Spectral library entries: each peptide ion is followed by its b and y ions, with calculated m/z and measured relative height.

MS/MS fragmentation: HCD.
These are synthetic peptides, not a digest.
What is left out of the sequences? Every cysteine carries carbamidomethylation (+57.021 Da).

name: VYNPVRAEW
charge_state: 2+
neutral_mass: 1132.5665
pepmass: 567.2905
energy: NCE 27
peak_mz: [205.097,263.139,334.140,377.182,379.203,436.225,465.246,561.278,660.346,729.404,757.399,800.441,871.442,929.484,1034.505]
y: [0.32,0.32,0.02,0.14,0.11,0.13,0.02,0.06,0.03,0.03,1.00,0.05,0.83,0.14,0.14]
annotation: ["y1","b2","y2","b3","y6^2+","y7^2+","b8^2+","y4","y5","b6","y6","b7","y7","b8","y8"]

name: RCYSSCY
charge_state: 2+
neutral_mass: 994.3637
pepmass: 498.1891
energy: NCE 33
peak_mz: [182.081,284.121,317.139,342.112,480.202,567.234,654.266,814.297]
y: [1.00,0.17,0.28,0.27,0.37,0.67,0.82,0.38]
annotation: ["y1","b4^2+","b2","y2","b3","b4","b5","b6"]

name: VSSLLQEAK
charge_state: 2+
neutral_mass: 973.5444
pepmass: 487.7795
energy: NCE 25
peak_mz: [147.113,187.108,218.150,274.140,294.671,347.193,351.213,387.224,394.729,438.245,475.251,500.308,588.335,628.366,701.419,757.409,788.451,828.446,875.483]
y: [0.06,0.68,0.10,0.06,0.03,0.08,0.02,0.04,0.08,0.07,0.26,0.03,0.52,0.01,0.19,0.01,1.00,0.01,0.66]
annotation: ["y1","b2","y2","b3","y5^2+","y3","y6^2+","b4","y7^2+","y8^2+","y4","b5","y5","b6","y6","b7","y7","b8","y8"]

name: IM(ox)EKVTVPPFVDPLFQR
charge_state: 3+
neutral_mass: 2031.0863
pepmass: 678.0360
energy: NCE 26
peak_mz: [175.119,261.127,303.178,330.695,359.694,388.208,390.169,409.228,437.743,450.246,457.754,506.281,511.277,518.264,559.803,563.330,579.815,608.330,617.333,629.349,657.864,660.383,686.863,718.380,735.389,775.410,817.449,821.969,865.465,874.478,886.491,914.502,960.008,1021.547,1118.599,1158.623,1215.652,1257.691,1372.718]
y: [0.01,0.02,0.01,0.10,0.01,0.02,0.01,0.01,0.01,0.03,0.04,0.04,0.01,0.01,0.06,0.02,0.04,1.00,0.03,0.01,0.01,0.37,0.01,0.03,0.01,0.15,0.26,0.01,0.01,0.09,0.01,0.01,0.01,0.05,0.12,0.02,0.02,0.01,0.01]
annotation: ["y1","b2","y2","y5^2+","b6^2+","y6^2+","b3","b7^2+","y7^2+","y3","b8^2+","b9^2+","y8^2+","b4","y9^2+","y4","b10^2+","y10^2+","b5","b11^2+","y11^2+","y5","b12^2+","b6","b13^2+","y6","b7","y14^2+","b15^2+","y7","y15^2+","b8","y16^2+","y8","y9","b10","y10","b11","b12"]